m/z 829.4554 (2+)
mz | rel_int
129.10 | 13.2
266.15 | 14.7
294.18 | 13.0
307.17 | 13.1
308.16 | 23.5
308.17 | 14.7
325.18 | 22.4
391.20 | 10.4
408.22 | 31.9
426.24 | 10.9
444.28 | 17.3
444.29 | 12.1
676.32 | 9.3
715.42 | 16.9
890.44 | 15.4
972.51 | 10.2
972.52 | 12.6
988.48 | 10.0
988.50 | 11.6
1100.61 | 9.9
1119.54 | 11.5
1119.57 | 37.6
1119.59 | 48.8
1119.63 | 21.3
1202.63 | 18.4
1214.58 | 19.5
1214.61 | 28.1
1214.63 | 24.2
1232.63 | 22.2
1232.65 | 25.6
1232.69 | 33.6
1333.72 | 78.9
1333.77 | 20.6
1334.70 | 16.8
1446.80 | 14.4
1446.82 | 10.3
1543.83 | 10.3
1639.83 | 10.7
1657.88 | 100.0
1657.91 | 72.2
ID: NPITIFQERDPSKI
Estimated confidence: 0.99
Close rivals: nothing close
PTMs: none; Elemental formula: C74H120N20O23; Calculated monoisotopic mass: 1656.8835 Da; Precursor error: +7.7 ppm; Explained intensity: 51%; Source protein: Glyceraldehyde-3-phosphate dehydrogenase (GAPDH, P04406); Taxon: Homo sapiens; Observed mass: 1656.896 Da; Order taken from the database: Q7-E8, R9-D10, P11-I14
Fragment assignments: b3-H2O at 307.17, b3-NH3 at 308.16, b3 at 325.18, b4-H2O at 408.22, b4 at 426.24, y4 at 444.28, y6 at 715.42, y8 at 972.51, y9 at 1119.57, b10 at 1214.61, y10-H2O at 1214.63, y10 at 1232.65, y11 at 1333.72, y12 at 1446.80, y13 at 1543.83, precursor at 1657.88

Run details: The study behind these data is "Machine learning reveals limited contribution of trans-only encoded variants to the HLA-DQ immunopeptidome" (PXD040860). Sample organism: Homo sapiens. Recorded for this sample: run type: fraction series; strain: IHW09100; material: HLA-homozygous B lymphoblastoid cells; medium: RPMI with 15% fetal bovine serum and sodium pyruvate; extract: HLA-DQ-bound peptides (SPVL3 antibody affinity eluate); fraction: RP-HPLC fraction 22. Peptides analyzed as is, no protease digest. The instrument in this experiment was TripleTOF 5600.